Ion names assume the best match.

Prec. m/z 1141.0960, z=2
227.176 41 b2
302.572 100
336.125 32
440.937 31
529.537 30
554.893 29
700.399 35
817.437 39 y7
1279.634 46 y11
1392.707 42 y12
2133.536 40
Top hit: LIYVDDGILSFEVLEVVDDK [tentative, 60%]
Neutral mass: 2280.177 Da

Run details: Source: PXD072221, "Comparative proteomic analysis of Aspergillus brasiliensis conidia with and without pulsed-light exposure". The sample derives from Aspergillus brasiliensis CBS 101740. Proteins briefly migrated in SDS-PAGE, excised as a single band, cysteines alkylated, trypsin digested; label-free LC-MS/MS on a Q Exactive HF. Protease used: trypsin. Instrument of acquisition: Q Exactive HF.